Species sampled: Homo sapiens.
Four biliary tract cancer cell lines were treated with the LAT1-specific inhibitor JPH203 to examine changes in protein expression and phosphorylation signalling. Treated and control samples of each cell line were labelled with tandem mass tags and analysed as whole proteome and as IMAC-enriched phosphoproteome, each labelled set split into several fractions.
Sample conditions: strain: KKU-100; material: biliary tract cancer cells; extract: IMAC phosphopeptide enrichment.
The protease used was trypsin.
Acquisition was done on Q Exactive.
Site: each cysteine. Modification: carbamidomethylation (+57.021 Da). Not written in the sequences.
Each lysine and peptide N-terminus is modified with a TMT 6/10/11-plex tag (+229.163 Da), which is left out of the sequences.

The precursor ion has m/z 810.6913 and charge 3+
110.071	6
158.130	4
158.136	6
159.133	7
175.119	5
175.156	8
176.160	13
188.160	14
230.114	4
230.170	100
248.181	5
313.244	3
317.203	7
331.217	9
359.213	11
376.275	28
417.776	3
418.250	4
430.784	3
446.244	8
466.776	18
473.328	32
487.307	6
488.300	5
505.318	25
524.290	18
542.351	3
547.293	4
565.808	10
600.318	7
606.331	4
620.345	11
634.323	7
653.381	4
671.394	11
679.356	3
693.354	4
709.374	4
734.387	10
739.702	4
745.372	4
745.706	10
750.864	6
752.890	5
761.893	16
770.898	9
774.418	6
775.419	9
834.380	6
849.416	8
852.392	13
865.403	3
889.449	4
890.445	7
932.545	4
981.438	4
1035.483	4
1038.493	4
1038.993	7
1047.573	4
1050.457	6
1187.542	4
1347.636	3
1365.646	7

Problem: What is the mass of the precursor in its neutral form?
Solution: Multiplying (m/z − 1.00728) by 3 gives a neutral mass of 2429.052 Da.

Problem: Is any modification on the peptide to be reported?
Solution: Yes. The peptide carries the following: phosphorylation on T6 and phosphorylation on S7.

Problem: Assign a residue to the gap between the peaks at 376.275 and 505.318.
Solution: Gap of 129.043 observed, consistent with residue mass 129.043 for glutamate (E).

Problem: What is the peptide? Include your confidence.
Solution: EKTDDT(ph)S(ph)GEDNDEK (high, 99%)

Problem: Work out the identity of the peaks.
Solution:
mz,ion
376.275,y_1
505.318,y_2
620.345,y_3
734.387,y_4
849.416,y_5
1035.483,y_7
359.213,b_1
932.545,b_4
466.776,b_4^2
1047.573,b_5
524.290,b_5^2
487.307,y_2-18
565.808,b_6-98^2
331.217,a_1
230.170,intact tag

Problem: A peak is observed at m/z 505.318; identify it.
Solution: mz=505.318; ion=y_2; description=the last 2 residues (EK), charge 1+

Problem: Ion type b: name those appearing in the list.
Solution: b1, b4 and b5.